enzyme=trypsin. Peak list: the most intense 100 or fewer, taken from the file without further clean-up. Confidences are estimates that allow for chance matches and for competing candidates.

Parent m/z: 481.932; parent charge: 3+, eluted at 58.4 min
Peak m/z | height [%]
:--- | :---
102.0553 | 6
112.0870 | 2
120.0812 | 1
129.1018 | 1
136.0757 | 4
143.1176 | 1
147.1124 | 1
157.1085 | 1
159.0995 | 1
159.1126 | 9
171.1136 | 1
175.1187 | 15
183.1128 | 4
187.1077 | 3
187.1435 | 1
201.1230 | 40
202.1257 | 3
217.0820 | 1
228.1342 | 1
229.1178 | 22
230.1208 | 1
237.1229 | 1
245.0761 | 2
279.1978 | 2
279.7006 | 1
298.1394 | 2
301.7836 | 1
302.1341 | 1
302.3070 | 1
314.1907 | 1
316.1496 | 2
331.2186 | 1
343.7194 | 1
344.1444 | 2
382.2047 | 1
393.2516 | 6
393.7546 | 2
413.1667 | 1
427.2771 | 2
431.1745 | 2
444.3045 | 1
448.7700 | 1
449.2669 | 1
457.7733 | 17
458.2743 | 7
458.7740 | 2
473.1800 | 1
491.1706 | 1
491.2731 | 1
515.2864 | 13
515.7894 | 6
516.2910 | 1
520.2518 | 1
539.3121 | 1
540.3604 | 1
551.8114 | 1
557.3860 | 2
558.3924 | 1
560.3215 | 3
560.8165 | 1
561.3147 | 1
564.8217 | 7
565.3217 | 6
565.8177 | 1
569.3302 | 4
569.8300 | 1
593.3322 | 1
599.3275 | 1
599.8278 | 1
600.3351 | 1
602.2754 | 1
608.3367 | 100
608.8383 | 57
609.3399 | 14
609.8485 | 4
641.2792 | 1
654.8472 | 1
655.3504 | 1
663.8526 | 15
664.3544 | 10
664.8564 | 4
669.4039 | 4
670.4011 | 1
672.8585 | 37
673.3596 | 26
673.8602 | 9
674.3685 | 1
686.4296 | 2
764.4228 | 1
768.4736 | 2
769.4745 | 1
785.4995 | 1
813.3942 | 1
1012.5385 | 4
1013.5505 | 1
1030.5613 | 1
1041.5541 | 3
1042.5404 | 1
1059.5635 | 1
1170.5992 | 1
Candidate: VESVDEVEIIRR
Match confidence: 99%
PTMs: none
Theoretical neutral mass: 1442.7729 Da
Matched intensity: 91%
Bonds covered: 11 of 11
Measured neutral mass: 1442.774 Da
Residues the ladder does not order: none
Peak annotations: immonium E at 102.0553; immonium R-NH3 at 112.0870; y1-H2O at 157.1085; int. SV-CO at 159.1126; y1 at 175.1187; int. SV at 187.1077; a2 at 201.1230; a2 isotope at 202.1257; int. ES at 217.0820; b2 at 229.1178; b2 isotope at 230.1208; int. DE at 245.0761; y4^2 at 279.1978; y4^2 isotope at 279.7006; b3-H2O at 298.1394; int. SVD at 302.1341; y2-NH3 at 314.1907; b3 at 316.1496; y2 at 331.2186; y5^2 at 343.7194; int. VDE at 344.1444; y6^2 at 393.2516; y6^2 isotope at 393.7546; y3-NH3 at 427.2771; int. ESVD at 431.1745; y3 at 444.3045; y7-H2O^2 at 448.7700; y7^2 at 457.7733; y7^2 isotope at 458.2743; y7^2 2nd isotope at 458.7740; y8^2 at 515.2864; y8^2 isotope at 515.7894; y8^2 2nd isotope at 516.2910; y4-NH3 at 540.3604; y4 at 557.3860; y4 isotope at 558.3924; y9^2 at 564.8217; y9^2 isotope at 565.3217; y10-H2O^2 at 599.3275; y10-H2O^2 isotope at 599.8278; y10-H2O^2 2nd isotope at 600.3351; y10^2 at 608.3367; y10^2 isotope at 608.8383; y10^2 2nd isotope at 609.3399; b6-H2O at 641.2792; y11-H2O^2 at 663.8526; y11-H2O^2 isotope at 664.3544; y11-H2O^2 2nd isotope at 664.8564; y5-NH3 at 669.4039; y5-NH3 isotope at 670.4011; y11^2 at 672.8585; y11^2 isotope at 673.3596; y11^2 2nd isotope at 673.8602; y5 at 686.4296; y6-NH3 at 768.4736; y6-NH3 isotope at 769.4745; y6 at 785.4995; y8-NH3 at 1012.5385; y8-NH3 isotope at 1013.5505